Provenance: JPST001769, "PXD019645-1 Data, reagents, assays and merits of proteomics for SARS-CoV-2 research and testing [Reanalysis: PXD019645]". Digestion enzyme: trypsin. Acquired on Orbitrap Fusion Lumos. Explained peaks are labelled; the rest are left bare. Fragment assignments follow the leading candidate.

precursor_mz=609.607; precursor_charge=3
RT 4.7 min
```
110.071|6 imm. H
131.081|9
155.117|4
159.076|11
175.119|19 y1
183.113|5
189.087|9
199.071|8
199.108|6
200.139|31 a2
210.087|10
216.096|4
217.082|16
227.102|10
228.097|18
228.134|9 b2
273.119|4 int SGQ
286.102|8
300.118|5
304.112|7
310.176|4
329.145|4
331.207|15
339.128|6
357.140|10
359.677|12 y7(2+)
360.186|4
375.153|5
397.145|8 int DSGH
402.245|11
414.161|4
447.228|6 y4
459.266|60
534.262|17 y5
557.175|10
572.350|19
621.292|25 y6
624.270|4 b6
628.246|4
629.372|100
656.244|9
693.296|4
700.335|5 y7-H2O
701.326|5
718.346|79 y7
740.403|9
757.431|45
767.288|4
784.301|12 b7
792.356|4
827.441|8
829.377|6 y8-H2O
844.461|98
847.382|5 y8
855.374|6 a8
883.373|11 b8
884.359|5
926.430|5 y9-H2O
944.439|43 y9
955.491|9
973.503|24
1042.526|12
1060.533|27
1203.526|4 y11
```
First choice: NLDSGHC(+57.02)VPEPSSSGQR, high
Modifications: carbamidomethylation on C7; Monoisotopic mass: 1825.8013 Da; Share of listed intensity explained: 33%; Cleavages seen: 10 of 16; Neutral mass: 1825.799 Da; Residues whose order the peaks leave open: N1-L2, D3-H6, S14-Q16